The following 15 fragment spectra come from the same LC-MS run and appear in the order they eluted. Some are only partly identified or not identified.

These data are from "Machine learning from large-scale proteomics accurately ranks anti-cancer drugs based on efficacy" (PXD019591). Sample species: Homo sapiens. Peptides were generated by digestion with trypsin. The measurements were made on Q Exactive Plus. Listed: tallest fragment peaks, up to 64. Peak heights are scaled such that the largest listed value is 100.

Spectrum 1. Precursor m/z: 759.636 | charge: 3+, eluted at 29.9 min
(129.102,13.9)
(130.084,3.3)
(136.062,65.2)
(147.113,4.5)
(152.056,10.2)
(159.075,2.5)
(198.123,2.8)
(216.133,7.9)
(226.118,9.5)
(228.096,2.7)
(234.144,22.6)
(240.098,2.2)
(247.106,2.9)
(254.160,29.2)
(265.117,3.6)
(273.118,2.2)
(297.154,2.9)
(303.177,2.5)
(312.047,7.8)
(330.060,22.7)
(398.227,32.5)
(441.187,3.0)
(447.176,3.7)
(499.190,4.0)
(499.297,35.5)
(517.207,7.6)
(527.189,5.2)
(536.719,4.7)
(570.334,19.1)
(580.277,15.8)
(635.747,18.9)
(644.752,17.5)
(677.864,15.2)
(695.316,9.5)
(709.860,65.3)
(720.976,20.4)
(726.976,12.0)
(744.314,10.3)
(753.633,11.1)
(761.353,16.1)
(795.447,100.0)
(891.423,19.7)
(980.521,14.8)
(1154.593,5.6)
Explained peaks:
y2: 234.144
y8: 891.423
b11-H3PO4^2+: 644.752
y5: 580.277
y1-H2O: 129.102
prec-H3PO4^3+: 726.976
prec-H2O^3+: 753.633
y13^2+: 744.314
y2-H2O: 216.133
b4-H2O: 527.189
b9-H2O^2+: 536.719
y1: 147.113
a2: 265.117
y1-NH3: 130.084
Top candidate: EYDHMNGSRES(+79.97)PVDC(+57.02)SVSK (55%); else EYDHMNGS(+79.97)RESPVDC(+57.02)SVSK (35%)
These differ only in where the modification sits.

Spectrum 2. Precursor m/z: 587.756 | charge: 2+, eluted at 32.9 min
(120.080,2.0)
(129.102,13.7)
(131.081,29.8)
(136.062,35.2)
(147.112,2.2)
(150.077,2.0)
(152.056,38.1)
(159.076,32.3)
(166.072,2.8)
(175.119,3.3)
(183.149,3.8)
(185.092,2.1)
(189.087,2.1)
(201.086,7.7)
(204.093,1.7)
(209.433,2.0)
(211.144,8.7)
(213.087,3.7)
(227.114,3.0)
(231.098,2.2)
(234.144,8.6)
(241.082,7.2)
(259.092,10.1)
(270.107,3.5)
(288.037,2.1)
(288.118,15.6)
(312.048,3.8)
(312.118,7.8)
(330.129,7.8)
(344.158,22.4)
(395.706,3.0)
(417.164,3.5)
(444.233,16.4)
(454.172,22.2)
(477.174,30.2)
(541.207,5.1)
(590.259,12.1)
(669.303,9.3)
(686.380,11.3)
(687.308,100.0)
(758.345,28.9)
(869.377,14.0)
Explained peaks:
y5: 687.308
b2: 159.076
y3: 477.174
a2: 131.081
y6: 758.345
y5^2+: 344.158
internal-PLY(+79.97): 454.172
b3: 288.118
y7-H2O: 869.377
y1-H2O: 129.102
y4: 590.259
internal-EE: 259.092
y5-H2O: 669.303
internal-PL: 211.144
y2: 234.144
internal-AEE-H2O: 312.118
internal-AEE: 330.129
internal-AE: 201.086
internal-EE-H2O: 241.082
internal-PLY(+79.97)S: 541.207
internal-PL-CO: 183.149
b3-H2O: 270.107
b4: 417.164
internal-EE-CO: 231.098
y1: 147.112
Top candidate: SAEEAPLY(+79.97)SK (99%)
Molecular formula: C48H76N11O21P | Order not fixed by the main ion series: S1-A2

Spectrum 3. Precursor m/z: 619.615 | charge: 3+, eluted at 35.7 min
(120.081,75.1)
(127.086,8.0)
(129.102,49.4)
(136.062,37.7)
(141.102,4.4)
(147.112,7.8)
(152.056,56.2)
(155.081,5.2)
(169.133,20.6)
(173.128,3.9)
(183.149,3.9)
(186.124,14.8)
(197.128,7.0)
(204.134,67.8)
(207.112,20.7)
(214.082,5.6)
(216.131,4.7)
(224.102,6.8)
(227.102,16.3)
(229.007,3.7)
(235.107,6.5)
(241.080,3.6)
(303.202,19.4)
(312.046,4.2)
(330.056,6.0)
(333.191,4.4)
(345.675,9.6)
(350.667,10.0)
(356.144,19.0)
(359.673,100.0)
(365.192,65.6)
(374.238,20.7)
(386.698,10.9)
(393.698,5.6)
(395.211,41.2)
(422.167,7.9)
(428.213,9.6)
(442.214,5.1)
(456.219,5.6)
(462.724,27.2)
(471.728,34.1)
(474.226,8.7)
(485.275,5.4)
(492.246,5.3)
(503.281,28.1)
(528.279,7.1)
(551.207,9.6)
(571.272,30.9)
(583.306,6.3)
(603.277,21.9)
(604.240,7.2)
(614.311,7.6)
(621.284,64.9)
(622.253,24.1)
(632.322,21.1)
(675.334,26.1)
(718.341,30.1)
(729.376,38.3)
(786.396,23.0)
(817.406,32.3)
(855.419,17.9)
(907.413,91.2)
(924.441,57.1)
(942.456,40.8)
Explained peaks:
b6^2+: 359.673
immonium F: 120.081
y2: 204.134
y7^2+: 365.192
b5: 621.284
y1-H2O: 129.102
y10-H3PO4: 942.456
y7: 729.376
y10-H3PO4^2+: 471.728
b7: 817.406
b6: 718.341
y5: 503.281
y8: 786.396
b5-H2O: 603.277
y6: 632.322
a2: 207.112
y4: 374.238
internal-PV-CO: 169.133
y3: 303.202
internal-EEP: 356.144
y9-H3PO4: 855.419
internal-EP: 227.102
y2-H2O: 186.124
b6-H2O^2+: 350.667
y9-H3PO4^2+: 428.213
internal-GP-CO: 127.086
y1: 147.112
y6-H2O: 614.311
internal-PV: 197.128
b2: 235.107
y8^2+: 393.698
y5-H2O: 485.275
b4: 492.246
internal-GP: 155.081
Top candidate: FSKEEPVSS(+79.97)GPEEAVGK (95%)
Molecular formula: C77H122N19O32P | Order not fixed by the main ion series: F1-S2, K3-E4, S8-S9

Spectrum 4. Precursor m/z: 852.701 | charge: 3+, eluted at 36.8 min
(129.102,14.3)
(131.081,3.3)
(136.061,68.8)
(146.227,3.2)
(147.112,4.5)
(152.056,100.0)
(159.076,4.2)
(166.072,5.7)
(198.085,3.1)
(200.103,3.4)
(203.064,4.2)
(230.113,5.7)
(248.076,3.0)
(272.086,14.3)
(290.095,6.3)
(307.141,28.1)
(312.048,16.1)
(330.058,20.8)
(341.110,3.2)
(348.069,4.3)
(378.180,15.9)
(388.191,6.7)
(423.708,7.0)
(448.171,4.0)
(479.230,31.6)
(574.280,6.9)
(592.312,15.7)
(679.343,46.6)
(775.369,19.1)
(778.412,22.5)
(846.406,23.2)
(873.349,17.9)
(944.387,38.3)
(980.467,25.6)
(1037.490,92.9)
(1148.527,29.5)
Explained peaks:
y10: 1037.490
y6: 679.343
b9: 944.387
y4: 479.230
y11-NH3: 1148.527
y2: 307.141
y9: 980.467
b9-H3PO4: 846.406
y7: 778.412
b8-H3PO4: 775.369
b8: 873.349
y3: 378.180
y5: 592.312
y1-H2O: 129.102
b9-H3PO4^2+: 423.708
b8-H3PO4^2+: 388.191
internal-TQ: 230.113
y1: 147.112
internal-SD: 203.064
internal-AS: 159.076
internal-QA: 200.103
internal-AS-CO: 131.081
Top candidate: KGGS(+79.97)YTQAASSDSAQGSDVSLTAC(+57.02)K (55%); else KGGSYT(+79.97)QAASSDSAQGSDVSLTAC(+57.02)K (30%)
These differ only in where the modification sits.

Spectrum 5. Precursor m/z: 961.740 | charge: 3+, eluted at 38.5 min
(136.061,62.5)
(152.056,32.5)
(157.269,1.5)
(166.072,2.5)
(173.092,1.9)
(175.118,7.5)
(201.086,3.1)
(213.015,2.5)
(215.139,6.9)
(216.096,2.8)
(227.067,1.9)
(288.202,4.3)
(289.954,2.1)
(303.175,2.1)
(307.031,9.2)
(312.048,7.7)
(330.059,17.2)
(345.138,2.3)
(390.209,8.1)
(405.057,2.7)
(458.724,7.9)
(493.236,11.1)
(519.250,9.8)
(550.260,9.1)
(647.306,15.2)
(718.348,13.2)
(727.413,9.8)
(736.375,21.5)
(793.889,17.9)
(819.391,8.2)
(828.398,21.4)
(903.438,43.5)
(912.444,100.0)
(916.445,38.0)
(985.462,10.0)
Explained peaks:
y8: 916.445
y5: 647.306
y6: 718.348
y9-H3PO4^2+: 493.236
y9-H3PO4: 985.462
y4: 519.250
y10-H3PO4^2+: 550.260
y7: 819.391
y3: 390.209
y8^2+: 458.724
y1: 175.118
b2: 201.086
internal-SQE: 345.138
y2: 303.175
a2: 173.092
Top candidate: AETEEAAHSVSQEMSVNS(+79.97)PTAQESQR (90%)
Molecular formula: C111H180N35O51PS | Order not fixed by the main ion series: A1-E2, T3-S18

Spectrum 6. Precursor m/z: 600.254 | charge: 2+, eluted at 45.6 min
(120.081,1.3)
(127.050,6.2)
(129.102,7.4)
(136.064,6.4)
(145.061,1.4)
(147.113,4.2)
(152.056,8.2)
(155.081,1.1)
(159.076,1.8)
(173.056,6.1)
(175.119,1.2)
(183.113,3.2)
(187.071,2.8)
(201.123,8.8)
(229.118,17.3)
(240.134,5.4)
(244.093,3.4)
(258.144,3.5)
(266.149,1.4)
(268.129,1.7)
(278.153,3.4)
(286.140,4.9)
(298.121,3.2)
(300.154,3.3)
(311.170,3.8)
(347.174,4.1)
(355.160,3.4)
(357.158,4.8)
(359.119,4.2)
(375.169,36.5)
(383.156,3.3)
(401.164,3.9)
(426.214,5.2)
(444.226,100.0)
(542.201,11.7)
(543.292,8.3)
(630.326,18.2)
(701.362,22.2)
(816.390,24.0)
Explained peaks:
y4-H3PO4: 444.226
y8-H3PO4: 816.390
y7-H3PO4: 701.362
y6-H3PO4: 630.326
internal-DL: 229.118
y4: 542.201
internal-DL-CO: 201.123
y5-H3PO4: 543.292
y1-H2O: 129.102
b2: 173.056
b3: 286.140
y1: 147.113
y3-H3PO4: 347.174
b4: 401.164
a3: 258.144
y2: 278.153
internal-LDA: 300.154
b4-H2O: 383.156
internal-DA: 187.071
internal-AS: 159.076
b3-H2O: 268.129
a2: 145.061
Top candidate: GDLDASVPS(+79.97)MK (99%)
Molecular formula: C46H79N12O21PS | Order not fixed by the main ion series: G1-D2, A5-V7, P8-S9

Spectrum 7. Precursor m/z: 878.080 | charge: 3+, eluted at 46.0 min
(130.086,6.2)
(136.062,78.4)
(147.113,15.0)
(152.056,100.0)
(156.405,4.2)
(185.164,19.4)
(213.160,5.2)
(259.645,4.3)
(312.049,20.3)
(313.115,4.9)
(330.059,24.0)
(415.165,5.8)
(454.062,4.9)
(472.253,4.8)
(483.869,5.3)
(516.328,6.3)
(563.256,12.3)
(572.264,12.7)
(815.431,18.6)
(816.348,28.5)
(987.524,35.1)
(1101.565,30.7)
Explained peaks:
b9: 987.524
b10: 1101.565
y7: 816.348
a2: 185.164
y1: 147.113
b4: 516.328
y1-NH3: 130.086
b2: 213.160
Top candidate: VLFRPSDTANSSNQDALS(+79.97)SNTSLK (25%); else VLFRPSDTANSSNQDALSS(+79.97)NTSLK (20%); else VLFRPSDTANSSNQDALSSNTS(+79.97)LK (20%); else VLFRPSDTANSSNQDALSSNT(+79.97)SLK (20%); else anything else (15%)
These differ only in where the modification sits.

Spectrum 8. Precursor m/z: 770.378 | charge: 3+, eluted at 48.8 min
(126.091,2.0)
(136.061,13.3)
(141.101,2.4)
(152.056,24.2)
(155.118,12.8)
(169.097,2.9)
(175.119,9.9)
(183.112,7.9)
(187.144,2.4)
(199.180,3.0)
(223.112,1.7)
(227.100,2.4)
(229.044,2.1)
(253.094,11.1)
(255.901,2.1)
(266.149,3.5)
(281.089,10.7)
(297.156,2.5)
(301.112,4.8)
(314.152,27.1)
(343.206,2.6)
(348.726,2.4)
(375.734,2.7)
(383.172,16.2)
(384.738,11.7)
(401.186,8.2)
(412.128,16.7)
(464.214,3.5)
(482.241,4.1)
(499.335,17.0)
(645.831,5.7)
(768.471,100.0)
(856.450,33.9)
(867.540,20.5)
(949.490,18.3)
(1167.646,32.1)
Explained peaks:
y7: 768.471
y17^2+: 856.450
y11: 1167.646
b3-H3PO4: 314.152
y8: 867.540
y4: 499.335
b3: 412.128
y7^2+: 384.738
a2: 253.094
b2: 281.089
y1: 175.119
b4-H3PO4: 401.186
b2-H3PO4: 183.112
internal-NGE: 301.112
internal-PA: 169.097
y7-H2O^2+: 375.734
internal-PA-CO: 141.101
Top candidate: S(+79.97)LMSVSGAETVNGEVPATPVKR (90%)
Molecular formula: C94H162N27O36PS | Order not fixed by the main ion series: S1-L2, S4-V5, S6-V11, N12-E14, P16-T18, P19-K21

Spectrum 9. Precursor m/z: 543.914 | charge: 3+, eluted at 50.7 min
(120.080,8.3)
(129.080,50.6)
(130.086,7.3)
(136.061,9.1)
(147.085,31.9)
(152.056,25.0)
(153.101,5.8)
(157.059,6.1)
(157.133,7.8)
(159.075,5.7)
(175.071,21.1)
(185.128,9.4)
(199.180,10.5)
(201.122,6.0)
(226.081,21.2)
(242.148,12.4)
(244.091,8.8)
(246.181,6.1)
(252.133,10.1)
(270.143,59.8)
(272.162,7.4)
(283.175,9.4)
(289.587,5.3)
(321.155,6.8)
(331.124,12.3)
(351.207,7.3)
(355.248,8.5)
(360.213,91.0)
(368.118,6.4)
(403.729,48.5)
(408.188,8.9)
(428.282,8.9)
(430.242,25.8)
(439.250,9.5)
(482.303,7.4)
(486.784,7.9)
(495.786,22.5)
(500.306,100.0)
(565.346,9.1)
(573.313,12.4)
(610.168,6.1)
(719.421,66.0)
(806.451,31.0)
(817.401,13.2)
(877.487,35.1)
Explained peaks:
y7-H3PO4^2+: 360.213
y7-H3PO4: 719.421
y8-H3PO4^2+: 403.729
y9-H3PO4: 877.487
y8-H3PO4: 806.451
y10-H3PO4^2+: 495.786
b2: 175.071
y7: 817.401
b4-H3PO4: 331.124
y9-H3PO4^2+: 439.250
y5-H3PO4^2+: 283.175
internal-LA: 185.128
y5-H3PO4: 565.346
y4-H3PO4: 428.282
b3-H3PO4: 244.091
internal-LA-CO: 157.133
internal-LAS: 272.162
y1-NH3: 130.086
b2-H2O: 157.059
y2: 246.181
internal-SL: 201.122
internal-AS: 159.075
Top candidate: SSS(+79.97)SLLASPGHIS(+79.97)VK (50%); else SSSS(+79.97)LLASPGHIS(+79.97)VK (35%); else SS(+79.97)SSLLASPGHIS(+79.97)VK (10%); else S(+79.97)SSSLLASPGHIS(+79.97)VK (10%)
These differ only in where the modification sits.

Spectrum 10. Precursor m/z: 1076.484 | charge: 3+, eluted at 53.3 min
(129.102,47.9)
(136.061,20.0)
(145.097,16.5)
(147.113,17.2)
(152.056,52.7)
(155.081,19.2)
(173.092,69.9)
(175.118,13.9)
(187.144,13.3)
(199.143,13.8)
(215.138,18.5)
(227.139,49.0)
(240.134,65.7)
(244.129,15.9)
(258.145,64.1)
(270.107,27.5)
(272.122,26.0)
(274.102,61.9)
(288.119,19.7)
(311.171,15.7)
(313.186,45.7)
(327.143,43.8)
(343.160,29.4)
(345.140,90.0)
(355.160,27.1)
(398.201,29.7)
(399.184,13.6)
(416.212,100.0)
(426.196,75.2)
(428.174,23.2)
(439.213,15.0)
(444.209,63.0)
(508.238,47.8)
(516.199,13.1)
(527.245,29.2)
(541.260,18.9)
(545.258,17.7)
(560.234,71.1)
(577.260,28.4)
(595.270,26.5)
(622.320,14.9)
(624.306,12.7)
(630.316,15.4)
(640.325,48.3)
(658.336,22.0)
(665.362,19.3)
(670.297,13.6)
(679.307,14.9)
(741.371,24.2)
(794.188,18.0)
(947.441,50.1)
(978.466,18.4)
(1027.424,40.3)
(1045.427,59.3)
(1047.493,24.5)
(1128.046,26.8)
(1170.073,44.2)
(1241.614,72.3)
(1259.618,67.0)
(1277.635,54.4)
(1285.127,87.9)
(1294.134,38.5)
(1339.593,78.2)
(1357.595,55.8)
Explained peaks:
a5: 416.212
b4: 345.140
b5-H2O: 426.196
b2: 173.092
y2-H2O: 258.145
b5: 444.209
internal-TDG: 274.102
y9-H3PO4: 1045.427
y12-H3PO4: 1357.595
b7-H2O: 640.325
y1-H2O: 129.102
y4-H3PO4: 508.238
internal-PSK: 313.186
b6-H2O: 527.245
b3-H2O: 270.107
y5-H3PO4: 595.270
internal-DGV: 272.122
b8-H2O: 741.371
b7: 658.336
b3: 288.119
b2-H2O: 155.081
b6: 545.258
y1: 147.113
a2: 145.097
y12-H3PO4^2+: 679.307
Top candidate: ATDGVTLTGINQTGDQSLPSKPS(+79.97)SVSS(+79.97)YEK (35%); else ATDGVTLTGINQTGDQSLPSKPSS(+79.97)VSS(+79.97)YEK (35%); else ATDGVTLTGINQTGDQSLPSKPS(+79.97)SVS(+79.97)SYEK (5%); else ATDGVTLTGINQTGDQSLPSKPSS(+79.97)VS(+79.97)SYEK (5%); else anything else (20%)
These differ only in where the modification sits.

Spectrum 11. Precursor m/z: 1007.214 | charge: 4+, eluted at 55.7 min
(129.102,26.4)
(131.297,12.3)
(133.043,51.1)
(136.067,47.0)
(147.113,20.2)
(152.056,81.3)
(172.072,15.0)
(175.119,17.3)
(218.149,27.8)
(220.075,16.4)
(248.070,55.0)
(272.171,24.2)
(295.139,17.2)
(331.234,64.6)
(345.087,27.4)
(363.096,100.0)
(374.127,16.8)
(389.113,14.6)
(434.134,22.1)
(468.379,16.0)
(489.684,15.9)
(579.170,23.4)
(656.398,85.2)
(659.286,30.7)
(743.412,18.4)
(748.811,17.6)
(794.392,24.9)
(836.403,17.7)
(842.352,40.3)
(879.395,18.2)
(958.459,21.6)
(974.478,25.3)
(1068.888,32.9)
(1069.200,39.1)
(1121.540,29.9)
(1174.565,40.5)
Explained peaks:
b3: 363.096
y6: 656.398
y3: 331.234
b2: 248.070
a1: 133.043
internal-PHATHD: 659.286
y2: 218.149
b3-H2O: 345.087
y1-H2O: 129.102
b4: 434.134
y1: 147.113
b14^2+: 748.811
a2: 220.075
Top candidate: C(+57.02)SDAAGYPHATHDLEGPPLDAYSIQGQHTIS(+79.97)PLDLAK (75%); else C(+57.02)SDAAGYPHATHDLEGPPLDAYSIQGQHT(+79.97)ISPLDLAK (5%); else anything else (20%)
These differ only in where the modification sits.

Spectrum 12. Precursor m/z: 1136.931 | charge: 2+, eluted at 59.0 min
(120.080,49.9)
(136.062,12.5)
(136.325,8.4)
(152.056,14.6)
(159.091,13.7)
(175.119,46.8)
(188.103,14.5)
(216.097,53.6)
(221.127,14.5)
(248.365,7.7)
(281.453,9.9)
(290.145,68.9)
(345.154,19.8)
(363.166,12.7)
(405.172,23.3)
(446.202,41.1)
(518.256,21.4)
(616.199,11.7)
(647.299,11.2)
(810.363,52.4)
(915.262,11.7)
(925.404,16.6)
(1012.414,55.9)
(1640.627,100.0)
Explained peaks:
y13-H3PO4: 1640.627
y2: 290.145
y8: 1012.414
b2: 216.097
y6: 810.363
immonium F: 120.080
y1: 175.119
b4-H2O: 446.202
y3: 405.172
y4: 518.256
b3-H2O: 345.154
a2: 188.103
immonium W: 159.091
b3: 363.166
y5: 647.299
Top candidate: NTFTAWS(+79.97)DEESDYEIDDR (98%)
Molecular formula: C93H130N23O42P | Order not fixed by the main ion series: N1-T2, T4-E10, S11-D12

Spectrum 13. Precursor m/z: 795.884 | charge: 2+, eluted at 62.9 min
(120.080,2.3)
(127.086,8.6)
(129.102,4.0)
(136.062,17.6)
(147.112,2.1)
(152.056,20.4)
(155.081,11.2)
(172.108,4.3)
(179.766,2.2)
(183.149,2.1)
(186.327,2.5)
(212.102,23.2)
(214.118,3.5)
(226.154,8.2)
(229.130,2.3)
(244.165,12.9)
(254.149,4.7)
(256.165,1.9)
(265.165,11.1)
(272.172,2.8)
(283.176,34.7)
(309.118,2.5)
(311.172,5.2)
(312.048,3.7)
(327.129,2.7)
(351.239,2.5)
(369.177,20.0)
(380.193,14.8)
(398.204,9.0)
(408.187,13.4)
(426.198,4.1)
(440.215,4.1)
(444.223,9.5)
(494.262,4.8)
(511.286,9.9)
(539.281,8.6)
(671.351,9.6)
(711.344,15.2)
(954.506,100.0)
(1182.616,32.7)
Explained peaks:
y9-H3PO4: 954.506
a4: 283.176
y11-H3PO4: 1182.616
b3: 212.102
internal-PGVD: 369.177
b5-H2O: 408.187
y2: 244.165
b2: 155.081
a6: 511.286
y6-H3PO4: 671.351
y4-H3PO4: 444.223
a5: 398.204
a2: 127.086
b6: 539.281
y2-H2O: 226.154
b4: 311.172
internal-PGV: 254.149
b5: 426.198
y1-H2O: 129.102
internal-VN: 214.118
y1: 147.112
Top candidate: GPGVDLPSVNLS(+79.97)MPK (98%)
Molecular formula: C66H112N17O24PS | Order not fixed by the main ion series: G1-P2, P7-M13

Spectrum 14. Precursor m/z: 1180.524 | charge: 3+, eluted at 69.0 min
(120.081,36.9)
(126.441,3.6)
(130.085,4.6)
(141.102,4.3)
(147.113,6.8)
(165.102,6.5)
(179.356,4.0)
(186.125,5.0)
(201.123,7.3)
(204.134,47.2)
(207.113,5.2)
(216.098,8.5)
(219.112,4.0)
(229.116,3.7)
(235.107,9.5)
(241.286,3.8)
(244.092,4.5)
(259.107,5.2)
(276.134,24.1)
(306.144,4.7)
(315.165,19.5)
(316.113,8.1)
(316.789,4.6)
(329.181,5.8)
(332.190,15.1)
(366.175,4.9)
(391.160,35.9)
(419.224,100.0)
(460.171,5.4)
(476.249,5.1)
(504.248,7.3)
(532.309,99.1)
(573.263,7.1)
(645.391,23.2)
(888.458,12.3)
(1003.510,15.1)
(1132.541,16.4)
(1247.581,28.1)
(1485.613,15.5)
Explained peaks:
y4: 419.224
y5: 532.309
y2: 204.134
immonium F: 120.081
b3: 391.160
y11: 1247.581
b2: 276.134
y6: 645.391
y3-NH3: 315.165
y10: 1132.541
y13: 1485.613
y3: 332.190
y9: 1003.510
internal-SF: 235.107
internal-SQ: 216.098
internal-AED: 316.113
internal-LS: 201.123
b4: 504.248
b5-H2O: 573.263
y1: 147.113
internal-ISQ: 329.181
internal-SF-CO: 207.113
b2-NH3: 259.107
a4: 476.249
y2-H2O: 186.125
internal-SFA: 306.144
y1-NH3: 130.085
internal-QD: 244.092
internal-FA: 219.112
internal-DL: 229.116
Top candidate: FQDLSEGSSISQLSFAEDIS(+79.97)ADEDDQILSQGK (75%); else anything else (25%)

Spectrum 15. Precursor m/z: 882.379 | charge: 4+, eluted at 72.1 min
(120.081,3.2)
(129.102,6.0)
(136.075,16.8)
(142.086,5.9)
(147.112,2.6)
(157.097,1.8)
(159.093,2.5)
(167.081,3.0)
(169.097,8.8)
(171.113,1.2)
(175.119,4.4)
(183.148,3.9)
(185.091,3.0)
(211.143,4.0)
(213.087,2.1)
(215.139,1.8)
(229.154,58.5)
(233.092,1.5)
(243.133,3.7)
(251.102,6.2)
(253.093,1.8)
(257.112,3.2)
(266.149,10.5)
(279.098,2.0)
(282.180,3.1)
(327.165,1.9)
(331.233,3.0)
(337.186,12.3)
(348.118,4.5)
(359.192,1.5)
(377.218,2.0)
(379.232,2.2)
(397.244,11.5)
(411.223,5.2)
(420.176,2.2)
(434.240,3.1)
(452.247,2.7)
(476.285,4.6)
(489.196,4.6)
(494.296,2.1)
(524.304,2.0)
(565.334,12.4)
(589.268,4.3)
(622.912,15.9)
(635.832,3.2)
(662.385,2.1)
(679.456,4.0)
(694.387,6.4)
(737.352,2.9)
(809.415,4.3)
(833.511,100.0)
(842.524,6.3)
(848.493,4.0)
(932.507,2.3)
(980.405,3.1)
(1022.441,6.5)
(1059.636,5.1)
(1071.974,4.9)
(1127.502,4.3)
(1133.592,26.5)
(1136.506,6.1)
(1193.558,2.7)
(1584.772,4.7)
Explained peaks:
y10: 1133.592
immonium Y: 136.075
y18-H3PO4^2+: 1022.441
y6: 694.387
y20-H3PO4^2+: 1136.506
b1: 142.086
y19-H3PO4^2+: 1071.974
b4-H2O: 489.196
y1: 175.119
y7: 809.415
b2: 257.112
immonium F: 120.081
y11^2+: 635.832
immonium W: 159.093
b3: 420.176
Top candidate: (+42.01)-VDYSVWDHIEVS(+79.97)DDEDETHPNIDTASLFR (60%); else (+42.01)-VDYSVWDHIEVSDDEDET(+79.97)HPNIDTASLFR (30%)
These differ only in where the modification sits.